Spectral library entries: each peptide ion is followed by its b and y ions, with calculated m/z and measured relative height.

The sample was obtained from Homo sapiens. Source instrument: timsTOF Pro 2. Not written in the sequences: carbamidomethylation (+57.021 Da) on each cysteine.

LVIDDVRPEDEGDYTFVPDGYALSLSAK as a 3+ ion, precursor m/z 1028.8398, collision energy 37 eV
505.298 473 y5
556.298 234 b5
561.295 999 y11++
610.830 409 y12++
618.382 502 y6
655.366 228 b6
689.419 339 y7
734.888 421 y14++
808.876 368 b14++
811.467 461 b7
859.399 461 b15++
909.504 275 y9
932.934 508 b16++
982.468 532 b17++
1024.531 310 y10
1121.584 502 y11
1215.577 158 y22++
1220.652 234 y12
1281.632 538 b11
1334.127 216 b24++
1436.680 327 y26++
1468.768 210 y14

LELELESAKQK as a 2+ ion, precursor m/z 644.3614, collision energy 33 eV
243.134 256 b2
356.218 395 b3
485.261 337 b4
598.345 449 b5
690.378 236 y6
803.462 999 y7
932.505 306 y8
1045.589 619 y9
1174.631 132 y10

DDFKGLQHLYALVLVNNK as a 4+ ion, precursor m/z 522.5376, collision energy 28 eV
261.156 490 y2
375.199 872 y3
378.130 400 b3
471.227 463 b8++
474.267 763 y4
527.769 554 b9++
563.246 427 b5
587.351 999 y5
609.301 754 b10++
644.820 509 b11++
676.330 427 b6
686.420 454 y6
701.362 863 b12++
799.504 100 y7
804.389 91 b7
855.507 200 y15++
941.448 463 b8
1054.532 91 b9
1217.595 100 b10
1401.716 209 b12

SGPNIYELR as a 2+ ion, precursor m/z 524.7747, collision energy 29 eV
288.203 278 y2
356.156 303 b4
417.246 320 y3
469.241 169 b5
580.309 999 y4
632.304 89 b6
693.393 788 y5
807.436 666 y6
874.430 232 b8
904.489 257 y7
961.510 169 y8

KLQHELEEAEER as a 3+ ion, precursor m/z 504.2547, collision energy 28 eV
304.162 381 y2
318.677 628 b5++
370.245 532 b3
375.219 210 b6++
433.204 999 y3
438.209 258 y7++
439.740 354 b7++
504.241 446 y4
504.261 349 b8++
507.304 311 b4
539.780 467 b9++
571.260 521 y9++
633.284 537 y5
635.289 183 y10++
636.346 381 b5
691.831 59 y11++
749.430 252 b6
762.326 569 y6
875.411 290 y7
878.473 269 b7
1004.453 827 y8
1141.512 231 y9

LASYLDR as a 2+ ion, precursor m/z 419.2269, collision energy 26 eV
290.146 175 y2
403.230 265 y3
566.293 172 y4
653.325 999 y5
663.335 23 b6
724.362 248 y6

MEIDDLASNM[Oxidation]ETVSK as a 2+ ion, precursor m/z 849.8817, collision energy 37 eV
333.213 602 y3
434.261 492 y4
489.201 742 b4
563.304 411 y5
604.228 573 b5
710.339 382 y6
717.312 551 b6
788.349 279 b7
824.382 874 y7
875.382 566 b8
911.414 353 y8
982.451 999 y9
1095.535 206 y10
1136.460 353 b10
1210.562 169 y11
1265.502 184 b11
1325.589 426 y12
1438.673 411 y13
1465.619 382 b13

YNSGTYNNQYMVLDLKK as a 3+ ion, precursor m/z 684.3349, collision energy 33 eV
278.114 673 b2
365.146 999 b3
423.760 682 y7++
503.319 653 y4
523.215 445 b5
616.403 564 y5
626.342 554 y10++
715.471 663 y6
764.895 564 y12++
815.419 761 y13++
843.930 564 y14++
846.512 623 y7
887.446 880 y15++
914.364 317 b8
944.467 682 y16++
1009.575 692 y8
1042.422 208 b9
1137.634 218 y9
1251.677 554 y10
1336.526 287 b11

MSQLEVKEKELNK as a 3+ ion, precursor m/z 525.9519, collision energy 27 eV
374.240 256 y3
380.714 272 y6++
444.761 364 y7++
460.222 195 b4
494.295 440 y8++
503.282 176 y4
558.817 321 y9++
589.265 260 b5
615.359 280 y10++
631.377 283 y5
658.350 352 b11++
679.388 283 y11++
715.371 207 b12++
722.904 999 y12++
760.420 272 y6
888.515 138 y7
987.583 383 y8
1116.626 191 y9
1229.710 122 y10

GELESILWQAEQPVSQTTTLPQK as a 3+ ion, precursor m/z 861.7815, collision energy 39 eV
243.158 233 y4++
275.171 178 y2
300.155 374 b3
372.224 405 y3
429.198 521 b4
485.308 306 y4
502.275 539 y9++
516.230 472 b5
586.356 343 y5
600.335 748 y11++
629.314 619 b6
664.364 417 y12++
687.404 362 y6
728.886 270 y13++
742.398 429 b7
764.404 208 y14++
788.451 331 y7
828.434 141 y15++
916.510 257 y8
921.473 349 y16++
928.477 61 b8
978.015 355 y17++
1003.542 999 y9
1034.557 693 y18++
1056.536 300 b9
1102.610 349 y10
1127.573 490 b10
1199.663 533 y11
1256.616 349 b11
1327.722 61 y12
1384.674 380 b12
1456.764 129 y13

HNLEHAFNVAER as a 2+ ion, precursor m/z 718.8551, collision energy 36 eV
252.109 229 b2
365.193 177 b3
494.236 999 b4
588.310 203 y5
631.295 349 b5
702.332 312 b6
735.378 270 y6
806.416 635 y7
849.400 52 b7
943.474 421 y8
963.443 338 b8
1062.512 135 b9
1072.517 453 y9
1185.601 291 y10
1299.644 52 y11

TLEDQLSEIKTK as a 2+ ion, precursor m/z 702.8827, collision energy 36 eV
215.139 448 b2
344.182 161 b3
376.255 339 y3
459.209 356 b4
489.340 373 y4
587.267 597 b5
618.382 230 y5
700.351 144 b6
705.414 999 y6
787.383 373 b7
818.498 304 y7
916.426 218 b8
946.557 408 y8
1029.510 672 b9
1061.584 712 y9
1190.626 396 y10

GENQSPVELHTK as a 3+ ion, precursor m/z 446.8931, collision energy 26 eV
314.177 347 y5++
385.219 430 y3
412.237 999 y7++
498.303 583 y4
627.346 291 y5
712.326 472 b7
726.414 874 y6
823.467 777 y7
910.499 777 y8

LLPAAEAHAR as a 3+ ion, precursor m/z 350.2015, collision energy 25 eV
227.630 807 y4++
246.156 384 y2
327.670 332 y6++
383.215 288 y3
411.714 440 y8++
454.252 607 y4
583.295 324 y5
654.332 999 y6
725.369 655 y7
822.422 272 y8